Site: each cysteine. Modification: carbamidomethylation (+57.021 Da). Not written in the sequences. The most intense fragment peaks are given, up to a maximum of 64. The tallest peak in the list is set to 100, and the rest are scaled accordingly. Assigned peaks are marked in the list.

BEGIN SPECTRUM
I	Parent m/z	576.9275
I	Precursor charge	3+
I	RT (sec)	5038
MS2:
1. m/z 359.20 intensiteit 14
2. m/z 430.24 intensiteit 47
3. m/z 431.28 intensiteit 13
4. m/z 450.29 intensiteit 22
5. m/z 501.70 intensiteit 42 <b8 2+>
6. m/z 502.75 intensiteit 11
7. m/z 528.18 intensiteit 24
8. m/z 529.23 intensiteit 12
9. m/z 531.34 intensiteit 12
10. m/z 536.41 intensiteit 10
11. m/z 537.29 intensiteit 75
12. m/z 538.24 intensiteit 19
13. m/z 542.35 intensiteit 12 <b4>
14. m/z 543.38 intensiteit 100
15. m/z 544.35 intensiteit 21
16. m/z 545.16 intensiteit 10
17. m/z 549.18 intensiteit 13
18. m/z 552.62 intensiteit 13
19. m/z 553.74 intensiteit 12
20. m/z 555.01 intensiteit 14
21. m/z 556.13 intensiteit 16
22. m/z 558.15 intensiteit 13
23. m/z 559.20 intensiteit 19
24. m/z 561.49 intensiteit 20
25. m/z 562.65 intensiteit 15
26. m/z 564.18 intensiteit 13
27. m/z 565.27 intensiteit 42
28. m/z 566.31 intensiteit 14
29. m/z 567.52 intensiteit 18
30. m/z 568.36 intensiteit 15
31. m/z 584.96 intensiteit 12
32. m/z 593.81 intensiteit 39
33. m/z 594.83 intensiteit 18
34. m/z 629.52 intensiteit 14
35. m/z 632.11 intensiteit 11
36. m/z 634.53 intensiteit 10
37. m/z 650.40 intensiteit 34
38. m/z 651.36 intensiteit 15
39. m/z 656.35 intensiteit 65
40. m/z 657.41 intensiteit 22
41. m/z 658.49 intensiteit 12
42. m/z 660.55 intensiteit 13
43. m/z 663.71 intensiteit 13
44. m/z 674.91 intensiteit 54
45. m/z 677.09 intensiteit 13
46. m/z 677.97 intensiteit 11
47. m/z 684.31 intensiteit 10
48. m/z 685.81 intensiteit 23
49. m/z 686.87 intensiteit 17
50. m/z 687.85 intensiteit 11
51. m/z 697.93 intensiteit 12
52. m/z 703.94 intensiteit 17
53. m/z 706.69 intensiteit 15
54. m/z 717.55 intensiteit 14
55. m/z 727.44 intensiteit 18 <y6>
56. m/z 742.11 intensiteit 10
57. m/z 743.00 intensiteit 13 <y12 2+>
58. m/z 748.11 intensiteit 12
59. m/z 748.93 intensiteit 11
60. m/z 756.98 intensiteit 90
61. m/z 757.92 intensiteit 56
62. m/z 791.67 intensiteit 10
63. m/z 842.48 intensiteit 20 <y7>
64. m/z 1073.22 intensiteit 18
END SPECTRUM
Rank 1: IMCHDDDDKDPVLR [90%]
Modified residues: only the fixed ones
Elemental formula: C70H113N21O26S2
Monoisotopic mass: 1727.7607 Da
Backbone bonds with an ion: 4 of 13
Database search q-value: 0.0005
Taxon: Mus musculus
Precursor neutral mass: 1727.761 Da
Residues the ladder does not order: I1-M2, C3-H4, K9-R14

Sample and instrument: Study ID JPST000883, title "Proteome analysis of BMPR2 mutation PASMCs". Origin (species): Mus musculus. Conditions of this sample: material: pulmonary artery smooth muscle cells; genotype: BMPR2 mutant, PERK conditional knockout; treatment: hypoxia. Digestion of the proteins employed trypsin. Acquisition instrument: Orbitrap Fusion ETD. Fragments were measured at unit resolution, so match them within 0.5 m/z.